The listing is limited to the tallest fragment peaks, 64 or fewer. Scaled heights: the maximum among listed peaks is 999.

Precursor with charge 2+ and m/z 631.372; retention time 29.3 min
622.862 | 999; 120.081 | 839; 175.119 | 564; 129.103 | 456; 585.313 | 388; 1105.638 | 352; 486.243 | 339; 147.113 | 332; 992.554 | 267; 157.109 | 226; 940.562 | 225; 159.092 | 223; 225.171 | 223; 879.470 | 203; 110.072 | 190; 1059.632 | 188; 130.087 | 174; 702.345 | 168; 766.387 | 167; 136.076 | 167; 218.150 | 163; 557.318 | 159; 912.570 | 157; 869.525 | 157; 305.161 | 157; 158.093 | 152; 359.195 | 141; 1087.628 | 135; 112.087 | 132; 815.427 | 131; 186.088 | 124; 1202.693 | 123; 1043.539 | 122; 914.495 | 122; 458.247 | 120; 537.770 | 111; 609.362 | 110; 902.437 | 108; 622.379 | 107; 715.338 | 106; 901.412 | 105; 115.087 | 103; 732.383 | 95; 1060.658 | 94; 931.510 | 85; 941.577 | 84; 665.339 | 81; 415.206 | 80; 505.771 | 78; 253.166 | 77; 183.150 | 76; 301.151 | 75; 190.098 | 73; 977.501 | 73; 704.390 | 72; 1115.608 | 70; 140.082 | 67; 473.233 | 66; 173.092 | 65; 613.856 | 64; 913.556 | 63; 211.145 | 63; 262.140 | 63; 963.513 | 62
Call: RIILTASGGAFR
Reliability: 0.99
Molecular formula: C56H96N18O15 | Theoretical neutral mass: 1260.7303 Da | Protein: 1-deoxy-D-xylulose-5-phosphate reductoisomerase (LOC123083354, A0A3B6I3Y0) | Taxon: Triticum aestivum | Order not fixed by the main ion series: A6-G9
Annotation:
175.119 y1
665.339 y7
766.387 y8
879.470 y9
992.554 y10
1105.638 y11
869.525 b9
940.562 b10
1087.628 b11
157.109 y1-18
158.093 y1-17
305.161 y2-17
253.166 b2-17
912.570 a10
1059.632 a11
622.862 precursor-17^2
173.092 internal TA
186.088 internal GGA
112.087 Imm-R-17
120.081 Imm-F

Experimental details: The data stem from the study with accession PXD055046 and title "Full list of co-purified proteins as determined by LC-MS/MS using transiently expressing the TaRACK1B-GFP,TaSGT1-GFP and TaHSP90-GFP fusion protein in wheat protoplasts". Organism: Triticum aestivum. The sample: material: protoplasts; genotype: transient expression of TaSGT1-GFP; treatment: bait TaSGT1-GFP; time: 16 h after transfection; extract: immunoprecipitation eluate. Proteins were proteolysed with trypsin. Ion dissociation was performed by HCD.